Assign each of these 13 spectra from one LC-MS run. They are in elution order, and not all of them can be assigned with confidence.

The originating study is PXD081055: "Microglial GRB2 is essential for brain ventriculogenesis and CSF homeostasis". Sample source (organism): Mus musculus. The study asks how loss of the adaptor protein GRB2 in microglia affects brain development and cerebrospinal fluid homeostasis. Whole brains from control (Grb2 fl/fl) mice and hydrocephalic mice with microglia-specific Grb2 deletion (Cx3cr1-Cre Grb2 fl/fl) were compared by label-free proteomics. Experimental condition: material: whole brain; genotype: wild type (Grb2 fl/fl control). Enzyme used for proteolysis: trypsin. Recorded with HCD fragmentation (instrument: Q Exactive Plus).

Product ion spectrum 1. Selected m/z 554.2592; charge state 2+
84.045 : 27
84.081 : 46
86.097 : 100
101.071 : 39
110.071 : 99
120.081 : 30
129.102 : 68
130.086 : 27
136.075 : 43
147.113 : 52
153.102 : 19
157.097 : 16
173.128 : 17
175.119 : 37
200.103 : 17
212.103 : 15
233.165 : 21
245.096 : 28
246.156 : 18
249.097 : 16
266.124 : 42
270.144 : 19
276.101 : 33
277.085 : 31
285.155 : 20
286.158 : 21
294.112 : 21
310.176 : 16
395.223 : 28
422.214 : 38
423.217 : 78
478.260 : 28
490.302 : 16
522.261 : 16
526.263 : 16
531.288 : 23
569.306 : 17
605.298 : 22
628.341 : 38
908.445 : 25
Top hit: PM(+15.99)IDNPNYK, 35%
Annotation:
mz,ion
84.081,imm K-17
86.097,imm L/I
129.102,y1-18
130.086,y1-17
136.075,imm Y
147.113,y1
245.096,b2
310.176,y2
423.217,y7-18(2+)
522.261,p-64(2+)

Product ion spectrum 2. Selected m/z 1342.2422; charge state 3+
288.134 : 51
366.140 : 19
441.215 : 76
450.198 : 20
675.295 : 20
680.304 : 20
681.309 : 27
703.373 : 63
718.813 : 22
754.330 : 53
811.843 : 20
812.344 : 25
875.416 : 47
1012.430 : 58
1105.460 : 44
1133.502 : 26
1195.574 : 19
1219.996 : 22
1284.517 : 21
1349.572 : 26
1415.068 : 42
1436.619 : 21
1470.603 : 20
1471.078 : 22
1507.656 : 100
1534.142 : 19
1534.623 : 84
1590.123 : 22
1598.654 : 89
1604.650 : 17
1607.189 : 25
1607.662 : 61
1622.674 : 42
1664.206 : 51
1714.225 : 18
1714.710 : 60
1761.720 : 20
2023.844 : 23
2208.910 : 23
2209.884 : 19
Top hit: FTGYQTIQQQSSSETEGEGGNTADASSEEEGDRVEDGK at M+1, 60%; else FTGYQTIQQQSSSETEGEGGN(+0.98)TADASSEEEGDRVEDGK, 20%
The 1 Da shift has two readings: isotope or deamidation.
Annotation, assuming the first:
mz,ion
288.134,b3-18
450.198,int(TGYQ)
675.295,y12(2+)
680.304,b6-18
681.309,b6-18+i
703.373,y6
718.813,y13(2+)
754.330,y14(2+)
811.843,y15(2+)
812.344,y15(2+)+i
875.416,y8
1133.502,y10
1195.574,b10
1219.996,y24(2+)
1284.517,y25(2+)
1349.572,y12
1415.068,y28(2+)
1436.619,y13
1470.603,y29-17(2+)
1507.656,y14
1534.142,y30-18(2+)
1534.623,y30-17(2+)
1598.654,y31-17(2+)
1604.650,y15-18
1607.189,y31(2+)
1622.674,y15
1714.225,y33(2+)
2208.910,y22

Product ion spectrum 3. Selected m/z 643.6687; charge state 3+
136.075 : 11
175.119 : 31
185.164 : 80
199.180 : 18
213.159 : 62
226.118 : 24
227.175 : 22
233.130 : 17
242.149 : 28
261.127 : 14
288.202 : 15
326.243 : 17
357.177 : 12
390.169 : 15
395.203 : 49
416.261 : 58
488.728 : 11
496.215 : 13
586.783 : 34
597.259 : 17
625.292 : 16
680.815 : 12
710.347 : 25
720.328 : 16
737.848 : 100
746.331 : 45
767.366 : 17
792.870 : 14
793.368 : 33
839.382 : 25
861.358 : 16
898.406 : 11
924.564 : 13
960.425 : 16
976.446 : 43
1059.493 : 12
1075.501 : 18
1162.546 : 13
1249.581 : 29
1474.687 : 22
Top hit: LVLQPQSSVHETVDGYR at M+1, 99%
Annotation:
mz,ion
136.075,imm Y
175.119,y1
185.164,a2
213.159,b2
226.118,int(QP)
242.149,int(LQ)
326.243,b3
395.203,y3
488.728,y8(2+)
625.292,y11(2+)
680.815,y12-17(2+)
710.347,y6
737.848,y13(2+)
792.870,y14-18(2+)
793.368,y14-17(2+)
839.382,y7
976.446,y8
1162.546,y10
1249.581,y11
1474.687,y13

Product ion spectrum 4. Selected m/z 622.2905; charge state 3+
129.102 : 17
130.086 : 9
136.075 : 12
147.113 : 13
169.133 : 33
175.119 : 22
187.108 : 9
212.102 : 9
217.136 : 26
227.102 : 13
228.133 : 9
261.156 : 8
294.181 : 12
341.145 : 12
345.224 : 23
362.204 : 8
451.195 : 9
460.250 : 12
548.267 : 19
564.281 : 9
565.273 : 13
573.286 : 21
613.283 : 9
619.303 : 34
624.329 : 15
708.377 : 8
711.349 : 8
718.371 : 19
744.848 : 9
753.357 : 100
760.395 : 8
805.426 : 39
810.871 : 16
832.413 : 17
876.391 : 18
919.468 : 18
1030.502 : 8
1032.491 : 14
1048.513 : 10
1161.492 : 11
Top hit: IMDPNIVGNEHYDVAR plus a sodium ion in place of a proton (+21.982 Da), site not determined, 40%
Annotation:
mz,ion
136.075,imm Y
175.119,y1
217.136,a2
345.224,y3
460.250,y4
744.848,y13-17(2+)
753.357,y13(2+)
810.871,y14(2+)
876.391,y15(2+)

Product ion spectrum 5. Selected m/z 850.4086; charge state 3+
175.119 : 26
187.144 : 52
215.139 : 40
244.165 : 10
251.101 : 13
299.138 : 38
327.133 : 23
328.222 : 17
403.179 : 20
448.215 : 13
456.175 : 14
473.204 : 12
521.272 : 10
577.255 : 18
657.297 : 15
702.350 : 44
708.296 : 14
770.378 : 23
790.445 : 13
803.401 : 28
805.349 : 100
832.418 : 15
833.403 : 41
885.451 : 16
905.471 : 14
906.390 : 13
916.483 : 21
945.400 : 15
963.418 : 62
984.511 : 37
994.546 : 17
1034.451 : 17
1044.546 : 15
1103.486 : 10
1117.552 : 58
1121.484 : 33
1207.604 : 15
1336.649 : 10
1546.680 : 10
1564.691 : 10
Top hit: TLLYQEHVPTSSASAGTPMEASDR at M+1, 99%
Annotation:
mz,ion
175.119,y1
187.144,a2
215.139,b2
328.222,b3
403.179,y7(2+)
448.215,y4
473.204,y9-18(2+)
577.255,y5
708.296,y6
805.349,y7
885.451,b7
906.390,y8
945.400,y9-18
963.418,y9
984.511,b8
1034.451,y10
1103.486,y11-18
1121.484,y11
1546.680,y16-18
1564.691,y16

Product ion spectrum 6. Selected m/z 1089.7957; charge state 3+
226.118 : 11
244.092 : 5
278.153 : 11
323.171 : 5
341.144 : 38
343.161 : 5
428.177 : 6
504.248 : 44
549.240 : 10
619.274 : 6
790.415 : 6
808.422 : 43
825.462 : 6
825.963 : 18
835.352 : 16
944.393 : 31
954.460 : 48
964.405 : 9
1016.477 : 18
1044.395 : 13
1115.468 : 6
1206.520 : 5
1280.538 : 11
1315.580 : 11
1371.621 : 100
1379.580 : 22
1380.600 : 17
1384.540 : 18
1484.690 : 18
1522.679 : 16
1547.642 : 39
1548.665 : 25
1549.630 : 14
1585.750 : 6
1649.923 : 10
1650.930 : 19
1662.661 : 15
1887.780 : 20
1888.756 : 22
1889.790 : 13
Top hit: DAGVKEEETSSM(+15.99)VPQDPEDELETDDPEMK at M+1, 90%
Annotation:
mz,ion
244.092,b3
278.153,y2
341.144,int(PQD)
343.161,b4
504.248,y4
619.274,y5
835.352,y7
944.393,y16(2+)
1206.520,y10
1280.538,b12
1547.642,y13
1662.661,y14
1887.780,y16

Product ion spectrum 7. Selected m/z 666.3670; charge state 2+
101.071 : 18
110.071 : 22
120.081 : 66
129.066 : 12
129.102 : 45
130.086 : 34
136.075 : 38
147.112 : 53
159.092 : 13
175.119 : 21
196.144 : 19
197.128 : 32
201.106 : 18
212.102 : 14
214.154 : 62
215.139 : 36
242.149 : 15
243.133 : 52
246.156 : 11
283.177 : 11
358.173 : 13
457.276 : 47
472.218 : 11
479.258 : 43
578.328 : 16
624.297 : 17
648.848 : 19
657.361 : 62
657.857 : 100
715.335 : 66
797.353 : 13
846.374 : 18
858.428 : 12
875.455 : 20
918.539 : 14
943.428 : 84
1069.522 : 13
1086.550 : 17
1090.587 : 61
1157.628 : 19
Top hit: not identified

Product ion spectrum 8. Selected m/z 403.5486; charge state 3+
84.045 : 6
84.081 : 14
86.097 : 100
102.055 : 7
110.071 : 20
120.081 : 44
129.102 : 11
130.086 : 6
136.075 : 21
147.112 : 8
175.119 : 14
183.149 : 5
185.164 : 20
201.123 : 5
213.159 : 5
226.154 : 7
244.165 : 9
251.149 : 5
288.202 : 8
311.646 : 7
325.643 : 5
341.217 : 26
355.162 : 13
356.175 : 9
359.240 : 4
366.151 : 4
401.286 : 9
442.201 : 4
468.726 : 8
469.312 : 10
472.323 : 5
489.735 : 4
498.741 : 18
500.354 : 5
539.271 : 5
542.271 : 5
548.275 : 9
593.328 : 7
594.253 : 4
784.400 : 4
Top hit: LVLGDNSLAIR plus a calcium ion in place of two protons (+37.947 Da), site not determined, 90%
Annotation:
mz,ion
86.097,imm L/I
175.119,y1
185.164,a2
201.123,int(SL)
213.159,b2
288.202,y2
359.240,y3
442.201,y8(2+)
472.323,y4
489.735,y9-18(2+)
498.741,y9(2+)
539.271,y10-18(2+)
548.275,y10(2+)

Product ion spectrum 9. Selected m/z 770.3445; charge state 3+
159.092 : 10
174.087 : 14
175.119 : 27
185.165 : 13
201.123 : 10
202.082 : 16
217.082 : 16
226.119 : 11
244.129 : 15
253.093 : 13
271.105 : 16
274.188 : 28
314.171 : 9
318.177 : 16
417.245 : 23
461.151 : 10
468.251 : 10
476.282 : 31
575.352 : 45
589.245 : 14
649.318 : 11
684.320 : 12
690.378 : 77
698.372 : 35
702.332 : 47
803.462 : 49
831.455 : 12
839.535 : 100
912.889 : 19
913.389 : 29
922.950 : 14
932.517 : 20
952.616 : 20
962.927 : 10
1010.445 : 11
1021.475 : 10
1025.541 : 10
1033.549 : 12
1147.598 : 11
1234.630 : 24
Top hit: SC(+57.02)IVC(+57.02)NM(+15.99)GHSNTEIDVTSLR, 90%
Annotation:
mz,ion
175.119,y1
476.282,y4
575.352,y5
690.378,y6
803.462,y7
1033.549,y9
1147.598,y10
1234.630,y11

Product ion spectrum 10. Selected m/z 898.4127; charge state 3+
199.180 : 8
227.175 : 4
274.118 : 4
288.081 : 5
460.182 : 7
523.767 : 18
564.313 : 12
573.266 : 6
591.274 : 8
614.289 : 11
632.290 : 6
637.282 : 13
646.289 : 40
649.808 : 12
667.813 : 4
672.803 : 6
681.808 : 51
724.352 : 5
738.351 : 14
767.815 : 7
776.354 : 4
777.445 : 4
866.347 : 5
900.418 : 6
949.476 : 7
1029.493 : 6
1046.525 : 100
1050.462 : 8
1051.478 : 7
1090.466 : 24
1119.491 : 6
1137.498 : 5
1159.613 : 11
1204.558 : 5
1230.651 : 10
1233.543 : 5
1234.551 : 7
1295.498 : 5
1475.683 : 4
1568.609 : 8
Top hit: LSPGPSMDAGHSGSAEDRQPLPN(+0.98)TDR, 30%; else LSPGPSMDAGHSGSAEDRQ(+0.98)PLPNTDR, 10%; else PKGFFATESSFDPHHRSQPSYDR, 10%; else LSPGPSMDAGHSGSAEDRQPLPNTDR at M+1, 5%
Annotation, assuming the first:
mz,ion
1050.462,b11
1119.491,b12-18
1137.498,b12

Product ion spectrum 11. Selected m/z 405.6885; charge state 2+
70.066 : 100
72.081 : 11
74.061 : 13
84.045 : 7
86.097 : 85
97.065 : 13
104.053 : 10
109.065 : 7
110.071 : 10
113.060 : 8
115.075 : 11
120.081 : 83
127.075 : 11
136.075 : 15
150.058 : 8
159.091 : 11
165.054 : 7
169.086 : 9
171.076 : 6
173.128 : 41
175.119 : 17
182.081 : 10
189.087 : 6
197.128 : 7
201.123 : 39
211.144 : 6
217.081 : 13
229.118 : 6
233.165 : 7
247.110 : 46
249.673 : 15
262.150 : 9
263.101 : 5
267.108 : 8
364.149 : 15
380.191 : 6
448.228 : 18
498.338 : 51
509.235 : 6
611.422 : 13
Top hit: unidentified

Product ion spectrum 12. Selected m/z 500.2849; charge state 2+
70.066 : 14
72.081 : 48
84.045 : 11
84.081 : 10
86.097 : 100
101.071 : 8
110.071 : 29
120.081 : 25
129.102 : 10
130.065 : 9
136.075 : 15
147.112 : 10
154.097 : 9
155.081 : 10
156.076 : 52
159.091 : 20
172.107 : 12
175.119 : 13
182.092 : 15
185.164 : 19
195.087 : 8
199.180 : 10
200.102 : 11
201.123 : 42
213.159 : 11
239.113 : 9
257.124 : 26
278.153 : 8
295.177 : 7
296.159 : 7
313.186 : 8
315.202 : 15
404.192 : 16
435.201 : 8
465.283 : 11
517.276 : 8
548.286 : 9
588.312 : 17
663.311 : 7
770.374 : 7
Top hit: QALVAIFTH, 99%
Annotation:
mz,ion
72.081,imm V
84.045,imm Q-17
86.097,imm L/I
101.071,a1
110.071,imm H
120.081,imm F
156.076,y1
172.107,a2
182.092,b2-18
185.164,int(LV-28)
200.102,b2
213.159,int(LV)
239.113,y2-18
257.124,y2
295.177,b3-18
296.159,b3-17
313.186,b3
404.192,y3
465.283,b5-18
517.276,y4
588.312,y5

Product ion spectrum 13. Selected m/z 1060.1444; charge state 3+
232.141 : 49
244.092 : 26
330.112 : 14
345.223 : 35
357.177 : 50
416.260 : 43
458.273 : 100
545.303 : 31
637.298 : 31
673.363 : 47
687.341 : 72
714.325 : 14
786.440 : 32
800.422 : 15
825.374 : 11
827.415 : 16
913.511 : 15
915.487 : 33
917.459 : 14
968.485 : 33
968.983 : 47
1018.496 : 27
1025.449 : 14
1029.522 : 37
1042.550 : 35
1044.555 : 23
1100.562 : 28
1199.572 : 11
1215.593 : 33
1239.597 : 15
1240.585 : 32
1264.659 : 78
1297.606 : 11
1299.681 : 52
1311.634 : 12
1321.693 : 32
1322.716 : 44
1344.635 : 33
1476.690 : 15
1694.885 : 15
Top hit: IDQIEDLQDQLEDMM(+15.99)EDANEIQEALGR at M+1, 55%; else IDQIEDLQDQLEDM(+15.99)MEDANEIQEALGR at M+1, 40%
Positional isomers that this scan does not fully resolve.
Annotation, assuming the first:
mz,ion
232.141,y2
345.223,y3
357.177,b3
416.260,y4
545.303,y5
673.363,y6
714.325,b6
786.440,y7
827.415,b7
915.487,y8
1029.522,y9
1100.562,y10
1215.593,y11
1311.634,b11
1344.635,y12